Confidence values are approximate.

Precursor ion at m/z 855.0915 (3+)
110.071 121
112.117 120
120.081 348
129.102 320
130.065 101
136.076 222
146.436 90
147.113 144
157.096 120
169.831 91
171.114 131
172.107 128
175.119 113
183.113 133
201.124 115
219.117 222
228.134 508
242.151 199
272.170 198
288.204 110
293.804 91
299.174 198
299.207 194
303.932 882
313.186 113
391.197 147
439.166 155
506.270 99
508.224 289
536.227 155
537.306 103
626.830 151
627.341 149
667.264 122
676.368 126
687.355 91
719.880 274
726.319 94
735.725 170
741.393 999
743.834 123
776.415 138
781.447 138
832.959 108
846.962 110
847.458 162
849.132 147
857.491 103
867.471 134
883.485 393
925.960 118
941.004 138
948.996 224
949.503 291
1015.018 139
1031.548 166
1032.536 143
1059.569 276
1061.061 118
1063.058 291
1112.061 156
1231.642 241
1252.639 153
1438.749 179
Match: C(+39.99)PTPPMMTLISVGGQHQGVFGLPR (35%); alternatively anything else (65%)
Matched peaks: y21+++ = 741.393; y17++ = 883.485; immonium F = 120.081; y18++ isotope = 949.503; y20++ = 1063.058; a5 = 508.224; y14++ = 719.880; y18++ = 948.996; y2 = 272.170; y14 = 1438.749; b4 = 439.166; b5 = 536.227; y12 = 1252.639; y12++ = 626.830; y15++ = 776.415; y13++ = 676.368; b6 = 667.264; immonium H = 110.071; y1 = 175.119; y16++ = 832.959; internal PMMTLI = 687.355

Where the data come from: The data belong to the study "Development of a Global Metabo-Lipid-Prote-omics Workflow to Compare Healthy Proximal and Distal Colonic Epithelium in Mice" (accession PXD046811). Origin (species): Mus musculus. Sample conditions: genotype: wild type; health: healthy. The digesting enzyme was trypsin. Recorded with HCD fragmentation (instrument: Q Exactive HF-X).